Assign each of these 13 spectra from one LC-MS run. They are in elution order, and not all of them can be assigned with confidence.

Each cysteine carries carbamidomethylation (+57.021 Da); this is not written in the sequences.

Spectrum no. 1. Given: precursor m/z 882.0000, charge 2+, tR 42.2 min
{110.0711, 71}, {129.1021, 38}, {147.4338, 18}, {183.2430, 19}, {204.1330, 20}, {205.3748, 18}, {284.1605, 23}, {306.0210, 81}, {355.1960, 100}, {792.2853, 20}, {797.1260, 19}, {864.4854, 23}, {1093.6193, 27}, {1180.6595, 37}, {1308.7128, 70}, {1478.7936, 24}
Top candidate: SPVAVQSTKVNLLYSR as its M+1 isotope, probability 90%
Peak labels:
| m/z | ion |
|---|---|
| 284.1605 | b3 |
| 355.1960 | b4 |
| 864.4854 | y7 |
| 1093.6193 | y9 |
| 1180.6595 | y10 |
| 1308.7128 | y11 |
| 1478.7936 | y13 |

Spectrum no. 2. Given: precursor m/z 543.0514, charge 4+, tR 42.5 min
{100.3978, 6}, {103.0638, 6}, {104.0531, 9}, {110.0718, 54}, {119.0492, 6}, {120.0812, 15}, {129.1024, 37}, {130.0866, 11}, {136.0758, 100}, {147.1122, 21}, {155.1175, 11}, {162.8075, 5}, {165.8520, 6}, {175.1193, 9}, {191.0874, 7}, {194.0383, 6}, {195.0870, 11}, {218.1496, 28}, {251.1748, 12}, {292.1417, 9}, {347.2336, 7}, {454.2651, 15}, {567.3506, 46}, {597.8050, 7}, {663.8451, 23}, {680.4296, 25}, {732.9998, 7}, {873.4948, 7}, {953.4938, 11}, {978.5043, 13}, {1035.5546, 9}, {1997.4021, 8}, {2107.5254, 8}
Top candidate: [Delta:H(2)C(2)]-IKADIIYPGHGPVIHNAEAK, probability 40% or something unlisted, probability 60%
Peak labels:
| m/z | ion |
|---|---|
| 110.0718 | H immonium |
| 129.1024 | y1-H2O |
| 130.0866 | y1-NH3 |
| 136.0758 | Y immonium |
| 147.1122 | y1 |
| 195.0870 | internal-GH |
| 218.1496 | y2 |
| 251.1748 | b2-NH3 |
| 292.1417 | internal-PGH |
| 454.2651 | b4 |
| 567.3506 | b5 |
| 663.8451 | y13++ |
| 680.4296 | b6 |
| 1035.5546 | y10 |

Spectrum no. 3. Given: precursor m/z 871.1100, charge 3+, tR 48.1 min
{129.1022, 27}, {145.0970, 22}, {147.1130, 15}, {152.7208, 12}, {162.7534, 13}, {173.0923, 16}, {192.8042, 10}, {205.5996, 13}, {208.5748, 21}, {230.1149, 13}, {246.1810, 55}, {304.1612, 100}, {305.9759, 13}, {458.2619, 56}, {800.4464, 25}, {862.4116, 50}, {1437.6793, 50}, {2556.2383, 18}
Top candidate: TAGTAPSGAHTEPWTFVVVKDPDVK as its M+1 isotope, probability 90%
Peak labels:
| m/z | ion |
|---|---|
| 129.1022 | y1-H2O |
| 145.0970 | a2 |
| 147.1130 | y1 |
| 173.0923 | b2 |
| 230.1149 | b3 |
| 246.1810 | y2 |
| 458.2619 | y4 |
| 800.4464 | y7 |

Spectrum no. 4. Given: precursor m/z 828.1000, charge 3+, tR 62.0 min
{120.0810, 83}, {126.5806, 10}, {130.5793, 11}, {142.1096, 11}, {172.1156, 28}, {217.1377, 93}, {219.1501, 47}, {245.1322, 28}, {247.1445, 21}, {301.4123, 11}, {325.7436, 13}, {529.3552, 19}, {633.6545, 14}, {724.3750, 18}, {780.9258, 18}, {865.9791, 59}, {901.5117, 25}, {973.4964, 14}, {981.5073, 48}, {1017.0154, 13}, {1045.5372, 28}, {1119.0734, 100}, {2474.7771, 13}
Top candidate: MIFGACAGLIGQSASYPLDVVRR as its M+1 isotope, probability 90%
Peak labels:
| m/z | ion |
|---|---|
| 120.0810 | F immonium |
| 217.1377 | a2 |
| 245.1322 | b2 |
| 529.3552 | y4 |
| 724.3750 | y13++ |
| 780.9258 | y14++ |
| 865.9791 | y16++ |
| 901.5117 | y17++ |
| 981.5073 | y18++ |
| 1017.0154 | y19++ |
| 1045.5372 | y20++ |
| 1119.0734 | y21++ |

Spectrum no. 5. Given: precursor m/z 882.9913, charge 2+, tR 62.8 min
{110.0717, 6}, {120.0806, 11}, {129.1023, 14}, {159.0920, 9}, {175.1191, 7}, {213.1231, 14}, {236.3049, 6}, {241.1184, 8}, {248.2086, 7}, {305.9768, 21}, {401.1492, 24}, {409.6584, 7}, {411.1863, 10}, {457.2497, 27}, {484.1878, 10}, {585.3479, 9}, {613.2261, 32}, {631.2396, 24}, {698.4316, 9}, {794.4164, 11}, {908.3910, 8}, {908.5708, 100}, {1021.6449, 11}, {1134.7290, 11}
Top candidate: [Delta:H(2)C(2)]-DVCTELLPLIKPQGR, probability 90%
Peak labels:
| m/z | ion |
|---|---|
| 175.1191 | y1 |
| 213.1231 | a2 |
| 241.1184 | b2 |
| 401.1492 | b3 |
| 457.2497 | y4 |
| 484.1878 | b4-H2O |
| 585.3479 | y5 |
| 613.2261 | b5-H2O |
| 631.2396 | b5 |
| 698.4316 | y6 |
| 908.5708 | y8 |
| 1021.6449 | y9 |
| 1134.7290 | y10 |

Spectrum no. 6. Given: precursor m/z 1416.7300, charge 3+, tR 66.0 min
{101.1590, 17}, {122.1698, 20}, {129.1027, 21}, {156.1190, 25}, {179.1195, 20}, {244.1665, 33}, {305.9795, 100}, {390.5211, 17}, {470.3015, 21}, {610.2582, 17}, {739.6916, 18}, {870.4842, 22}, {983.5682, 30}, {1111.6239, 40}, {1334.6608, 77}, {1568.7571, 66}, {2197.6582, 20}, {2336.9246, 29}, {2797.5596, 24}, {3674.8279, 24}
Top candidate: LKEVEGTLLQPATVDNWSQIQSFEAKPDDLLICTYPK as its M+1 isotope, probability 60% or something unlisted, probability 40%
Peak labels:
| m/z | ion |
|---|---|
| 129.1027 | y1-H2O |
| 244.1665 | y2 |
| 470.3015 | b4 |
| 870.4842 | b8 |
| 983.5682 | b9 |
| 1111.6239 | b10 |
| 1334.6608 | y11 |
| 1568.7571 | y27++ |

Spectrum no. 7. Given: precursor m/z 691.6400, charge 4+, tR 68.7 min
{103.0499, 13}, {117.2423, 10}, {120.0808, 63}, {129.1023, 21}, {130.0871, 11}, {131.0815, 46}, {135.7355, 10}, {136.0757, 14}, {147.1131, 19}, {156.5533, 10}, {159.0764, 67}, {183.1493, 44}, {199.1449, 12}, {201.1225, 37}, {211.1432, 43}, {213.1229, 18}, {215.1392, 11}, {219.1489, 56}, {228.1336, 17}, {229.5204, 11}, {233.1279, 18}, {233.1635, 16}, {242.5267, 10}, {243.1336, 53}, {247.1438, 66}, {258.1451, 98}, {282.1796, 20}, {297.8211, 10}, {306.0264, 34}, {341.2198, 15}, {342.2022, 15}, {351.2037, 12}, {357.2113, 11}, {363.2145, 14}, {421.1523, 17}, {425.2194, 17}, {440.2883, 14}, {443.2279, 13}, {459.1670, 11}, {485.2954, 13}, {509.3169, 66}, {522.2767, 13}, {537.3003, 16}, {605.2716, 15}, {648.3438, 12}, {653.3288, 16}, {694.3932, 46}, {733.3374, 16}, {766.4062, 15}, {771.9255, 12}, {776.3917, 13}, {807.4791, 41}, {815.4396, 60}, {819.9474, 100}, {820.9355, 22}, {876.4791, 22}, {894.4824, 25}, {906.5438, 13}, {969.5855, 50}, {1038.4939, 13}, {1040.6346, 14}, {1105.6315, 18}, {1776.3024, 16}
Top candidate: SAVVPLASVSVIPYCLAQVLGQPHKK as its M+2 isotope, probability 90%
Peak labels:
| m/z | ion |
|---|---|
| 129.1023 | y1-H2O |
| 130.0871 | y1-NH3 |
| 131.0815 | a2 |
| 136.0757 | Y immonium |
| 147.1131 | y1 |
| 159.0764 | b2 |
| 258.1451 | b3 |
| 282.1796 | internal-PLA |
| 357.2113 | b4 |
| 363.2145 | internal-PHK |
| 421.1523 | internal-PYC |
| 509.3169 | y4 |
| 605.2716 | internal-PYCLA |
| 694.3932 | y6 |
| 807.4791 | y7 |
| 819.9474 | y14++ |
| 876.4791 | y15++ |
| 906.5438 | y8 |
| 1105.6315 | y10 |

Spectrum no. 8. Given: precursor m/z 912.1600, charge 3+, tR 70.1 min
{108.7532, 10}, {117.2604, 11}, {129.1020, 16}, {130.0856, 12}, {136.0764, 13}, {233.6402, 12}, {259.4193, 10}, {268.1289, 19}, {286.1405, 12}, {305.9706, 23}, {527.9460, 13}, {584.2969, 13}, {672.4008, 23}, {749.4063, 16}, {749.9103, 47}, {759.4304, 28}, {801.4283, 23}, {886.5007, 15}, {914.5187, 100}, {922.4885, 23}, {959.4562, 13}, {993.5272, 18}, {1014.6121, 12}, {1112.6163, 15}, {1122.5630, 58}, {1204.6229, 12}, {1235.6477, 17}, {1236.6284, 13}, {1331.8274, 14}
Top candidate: ADRIITMLPTSINAIEAYSGANGILK as its M+2 isotope, probability 90%
Peak labels:
| m/z | ion |
|---|---|
| 129.1020 | y1-H2O |
| 130.0856 | y1-NH3 |
| 136.0764 | Y immonium |
| 268.1289 | internal-PTS-H2O |
| 286.1405 | internal-PTS |
| 584.2969 | internal-PTSINA |
| 672.4008 | y7 |
| 749.4063 | b14++ |
| 749.9103 | b14++ iso1 |
| 759.4304 | y8 |
| 801.4283 | b7 |
| 914.5187 | b8 |
| 922.4885 | y9 |
| 993.5272 | y10 |
| 1112.6163 | b10 |
| 1122.5630 | y11 |
| 1235.6477 | y12 |

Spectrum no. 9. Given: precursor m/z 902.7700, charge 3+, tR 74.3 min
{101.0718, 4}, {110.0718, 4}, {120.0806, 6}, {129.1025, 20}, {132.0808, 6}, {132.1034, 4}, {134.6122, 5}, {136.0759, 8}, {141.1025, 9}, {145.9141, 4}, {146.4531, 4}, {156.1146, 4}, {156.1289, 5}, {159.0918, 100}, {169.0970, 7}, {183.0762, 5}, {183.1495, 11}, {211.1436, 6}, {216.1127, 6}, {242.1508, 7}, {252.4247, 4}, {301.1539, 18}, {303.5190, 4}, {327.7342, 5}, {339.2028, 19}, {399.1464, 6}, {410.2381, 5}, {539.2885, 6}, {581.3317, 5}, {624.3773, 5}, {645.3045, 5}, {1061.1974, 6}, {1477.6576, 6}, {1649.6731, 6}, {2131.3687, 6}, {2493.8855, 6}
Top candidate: APLQELSPAEEEALRMDFTSNGWL as its M+2 isotope, probability 35% or APLQELSPAEEEALRMDFTSN[Deamidated]GWL as its M+1 isotope, probability 25% or something unlisted, probability 40%
Peak labels, taking the likeliest candidate:
| m/z | ion |
|---|---|
| 101.0718 | Q immonium |
| 120.0806 | F immonium |
| 132.1034 | y1 |
| 141.1025 | a2 |
| 159.0918 | W immonium |
| 169.0970 | b2 |
| 183.1495 | internal-PL-CO |
| 211.1436 | internal-PL |
| 242.1508 | internal-LQ |
| 339.2028 | internal-PLQ |
| 410.2381 | b4 |
| 539.2885 | b5 |
| 581.3317 | internal-PLQEL |

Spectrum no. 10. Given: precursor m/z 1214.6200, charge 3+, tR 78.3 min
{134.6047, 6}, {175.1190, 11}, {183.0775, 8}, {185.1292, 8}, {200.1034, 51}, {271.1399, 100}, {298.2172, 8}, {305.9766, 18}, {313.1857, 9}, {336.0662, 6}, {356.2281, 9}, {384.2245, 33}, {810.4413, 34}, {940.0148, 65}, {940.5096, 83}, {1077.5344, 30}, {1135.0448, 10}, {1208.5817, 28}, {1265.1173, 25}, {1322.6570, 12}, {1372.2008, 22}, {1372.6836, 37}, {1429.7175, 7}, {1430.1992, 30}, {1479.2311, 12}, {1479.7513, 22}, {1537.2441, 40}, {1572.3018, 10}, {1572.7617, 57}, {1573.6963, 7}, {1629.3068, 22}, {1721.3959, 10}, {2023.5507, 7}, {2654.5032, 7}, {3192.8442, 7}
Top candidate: AQALLADVDTLLFDCDGVLWRGETAVPGAPEALR as its M+2 isotope, probability 90%
Peak labels:
| m/z | ion |
|---|---|
| 175.1190 | y1 |
| 183.0775 | b2-NH3 |
| 185.1292 | internal-AL |
| 200.1034 | b2 |
| 271.1399 | b3 |
| 313.1857 | internal-QAL |
| 356.2281 | a4 |
| 384.2245 | b4 |
| 810.4413 | y8 |
| 940.0148 | y18++ |
| 940.5096 | y18++ iso1 |
| 1077.5344 | y20++ |
| 1135.0448 | y21++ |
| 1208.5817 | y22++ |
| 1265.1173 | y23++ |
| 1372.2008 | y25++ |
| 1429.7175 | y26++ |
| 1479.2311 | y27++ |
| 1572.3018 | y29++ |

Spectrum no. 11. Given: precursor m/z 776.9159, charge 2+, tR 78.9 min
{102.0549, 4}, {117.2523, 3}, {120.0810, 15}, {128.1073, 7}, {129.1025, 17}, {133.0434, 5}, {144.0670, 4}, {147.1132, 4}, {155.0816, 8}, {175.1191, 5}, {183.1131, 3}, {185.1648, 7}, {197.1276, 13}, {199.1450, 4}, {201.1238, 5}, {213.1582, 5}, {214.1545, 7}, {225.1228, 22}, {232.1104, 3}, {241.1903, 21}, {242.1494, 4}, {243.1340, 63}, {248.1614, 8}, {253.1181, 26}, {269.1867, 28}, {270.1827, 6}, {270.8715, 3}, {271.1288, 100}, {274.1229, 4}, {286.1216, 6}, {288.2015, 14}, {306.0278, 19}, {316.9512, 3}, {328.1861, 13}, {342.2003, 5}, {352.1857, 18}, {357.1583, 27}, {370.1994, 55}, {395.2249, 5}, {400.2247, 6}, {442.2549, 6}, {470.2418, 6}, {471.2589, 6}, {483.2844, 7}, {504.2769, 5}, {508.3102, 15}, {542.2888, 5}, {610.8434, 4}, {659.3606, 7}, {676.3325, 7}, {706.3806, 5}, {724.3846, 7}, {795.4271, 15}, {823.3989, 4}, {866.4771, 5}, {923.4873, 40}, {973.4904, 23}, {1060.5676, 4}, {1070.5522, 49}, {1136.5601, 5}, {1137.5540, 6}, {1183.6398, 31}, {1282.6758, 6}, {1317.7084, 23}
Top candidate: [Acetyl]-EVVIFGAASELFTK, probability 80% or something unlisted, probability 20%
Peak labels:
| m/z | ion |
|---|---|
| 102.0549 | E immonium |
| 120.0810 | F immonium |
| 129.1025 | y1-H2O |
| 144.0670 | a1 |
| 147.1132 | y1 |
| 185.1648 | internal-VI-CO |
| 199.1450 | internal-VV |
| 213.1582 | internal-VI |
| 243.1340 | a2 |
| 248.1614 | y2 |
| 253.1181 | b2-H2O |
| 271.1288 | b2 |
| 342.2003 | a3 |
| 352.1857 | b3-H2O |
| 370.1994 | b3 |
| 395.2249 | y3 |
| 483.2844 | b4 |
| 508.3102 | y4 |
| 706.3806 | y6-H2O |
| 724.3846 | y6 |
| 795.4271 | y7 |
| 866.4771 | y8 |
| 923.4873 | y9 |
| 1070.5522 | y10 |
| 1183.6398 | y11 |

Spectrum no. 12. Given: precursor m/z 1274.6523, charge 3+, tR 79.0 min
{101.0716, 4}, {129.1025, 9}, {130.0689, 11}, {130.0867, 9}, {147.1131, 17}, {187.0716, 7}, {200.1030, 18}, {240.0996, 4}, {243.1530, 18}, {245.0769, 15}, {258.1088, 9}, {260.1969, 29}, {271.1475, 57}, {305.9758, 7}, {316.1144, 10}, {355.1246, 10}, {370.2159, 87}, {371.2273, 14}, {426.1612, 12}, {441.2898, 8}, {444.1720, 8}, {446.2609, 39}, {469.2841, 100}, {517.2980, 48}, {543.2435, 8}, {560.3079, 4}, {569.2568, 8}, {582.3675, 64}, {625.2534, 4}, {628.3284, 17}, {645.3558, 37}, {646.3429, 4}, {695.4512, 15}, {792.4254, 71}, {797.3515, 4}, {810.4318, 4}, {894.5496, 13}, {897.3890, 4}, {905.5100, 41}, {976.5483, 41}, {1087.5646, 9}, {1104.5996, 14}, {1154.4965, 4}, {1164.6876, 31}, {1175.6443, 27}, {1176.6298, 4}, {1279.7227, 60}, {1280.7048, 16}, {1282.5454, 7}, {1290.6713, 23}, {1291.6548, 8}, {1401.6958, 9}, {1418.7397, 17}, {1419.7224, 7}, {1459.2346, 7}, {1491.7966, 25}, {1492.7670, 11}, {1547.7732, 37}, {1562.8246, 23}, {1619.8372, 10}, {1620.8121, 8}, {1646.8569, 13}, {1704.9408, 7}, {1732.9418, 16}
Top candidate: [Delta:H(2)C(2)]-MLVVLLQANRDPDAGIDEAQVEQDAQALFQAGELK, probability 80% or something unlisted, probability 20%
Peak labels:
| m/z | ion |
|---|---|
| 101.0716 | Q immonium |
| 129.1025 | y1-H2O |
| 130.0689 | a1 |
| 130.0867 | y1-NH3 |
| 147.1131 | y1 |
| 187.0716 | internal-DA |
| 200.1030 | internal-QA |
| 240.0996 | internal-EQ-H2O |
| 243.1530 | a2 |
| 245.0769 | internal-DE |
| 258.1088 | internal-EQ |
| 260.1969 | y2 |
| 271.1475 | b2 |
| 316.1144 | internal-DEA |
| 370.2159 | b3 |
| 371.2273 | y3-H2O |
| 441.2898 | a4 |
| 444.1720 | internal-DEAQ |
| 446.2609 | y4 |
| 469.2841 | b4 |
| 517.2980 | y5 |
| 569.2568 | internal-PDAGID |
| 582.3675 | b5 |
| 628.3284 | y6-NH3 |
| 645.3558 | y6 |
| 695.4512 | b6 |
| 792.4254 | y7 |
| 810.4318 | b15++ |
| 894.5496 | b8 |
| 905.5100 | y8 |
| 976.5483 | y9 |
| 1104.5996 | y10 |
| 1164.6876 | b10 |
| 1175.6443 | y11 |
| 1279.7227 | b11 |
| 1290.6713 | y12 |
| 1401.6958 | y13-NH3 |
| 1418.7397 | y13 |
| 1459.2346 | b27++ |
| 1491.7966 | b13 |
| 1547.7732 | y14 |
| 1562.8246 | b14 |
| 1646.8569 | y15 |
| 1704.9408 | a16 |
| 1732.9418 | b16 |

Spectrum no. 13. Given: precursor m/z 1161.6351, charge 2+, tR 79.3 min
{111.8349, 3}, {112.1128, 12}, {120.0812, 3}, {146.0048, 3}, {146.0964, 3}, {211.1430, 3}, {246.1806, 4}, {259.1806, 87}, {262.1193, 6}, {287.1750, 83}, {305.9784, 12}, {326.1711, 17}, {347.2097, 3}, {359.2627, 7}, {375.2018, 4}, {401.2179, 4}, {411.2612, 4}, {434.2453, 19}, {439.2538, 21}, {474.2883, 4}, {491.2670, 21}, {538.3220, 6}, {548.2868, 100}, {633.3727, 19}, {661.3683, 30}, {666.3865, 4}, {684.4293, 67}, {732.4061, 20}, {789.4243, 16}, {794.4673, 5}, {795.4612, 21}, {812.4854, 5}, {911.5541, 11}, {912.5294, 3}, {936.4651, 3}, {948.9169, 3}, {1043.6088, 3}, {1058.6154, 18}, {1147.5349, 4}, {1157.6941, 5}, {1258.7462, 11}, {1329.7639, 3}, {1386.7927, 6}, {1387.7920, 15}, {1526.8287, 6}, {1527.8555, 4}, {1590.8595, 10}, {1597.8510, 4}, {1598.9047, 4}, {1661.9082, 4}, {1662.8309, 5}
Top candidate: [Delta:H(2)C(2)]-FLFGGLAGM[Oxidation]GATVFVQPLDLVK, probability 90%
Peak labels:
| m/z | ion |
|---|---|
| 120.0812 | F immonium |
| 146.0964 | a1 |
| 211.1430 | internal-PL |
| 246.1806 | y2 |
| 259.1806 | a2 |
| 262.1193 | internal-FGG |
| 287.1750 | b2 |
| 326.1711 | internal-PLD |
| 359.2627 | y3 |
| 375.2018 | internal-FVQ |
| 434.2453 | b3 |
| 439.2538 | internal-PLDL |
| 474.2883 | y4 |
| 491.2670 | b4 |
| 538.3220 | internal-PLDLV |
| 548.2868 | b5 |
| 633.3727 | a6 |
| 661.3683 | b6 |
| 684.4293 | y6 |
| 732.4061 | b7 |
| 789.4243 | b8 |
| 794.4673 | y7-H2O |
| 795.4612 | y7-NH3 |
| 812.4854 | y7 |
| 911.5541 | y8 |
| 936.4651 | b9 |
| 1058.6154 | y9 |
| 1157.6941 | y10 |
| 1258.7462 | y11 |
| 1329.7639 | y12 |
| 1386.7927 | y13 |
| 1590.8595 | y15 |
| 1661.9082 | y16 |

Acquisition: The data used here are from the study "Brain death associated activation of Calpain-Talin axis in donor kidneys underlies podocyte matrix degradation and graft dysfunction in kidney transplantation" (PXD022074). The sample originates from Homo sapiens. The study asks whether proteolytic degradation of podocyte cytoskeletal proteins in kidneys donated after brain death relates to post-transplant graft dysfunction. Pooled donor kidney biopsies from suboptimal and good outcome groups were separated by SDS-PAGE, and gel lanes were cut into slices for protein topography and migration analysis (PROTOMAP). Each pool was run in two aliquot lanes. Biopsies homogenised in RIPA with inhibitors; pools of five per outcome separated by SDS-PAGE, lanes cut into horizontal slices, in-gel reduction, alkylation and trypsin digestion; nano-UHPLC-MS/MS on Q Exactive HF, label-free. Experimental condition: run type: fraction series; material: kidney cortex biopsy, pooled; fraction: gel slice 17. Protease for the digest: trypsin. Instrument used: Q Exactive HF.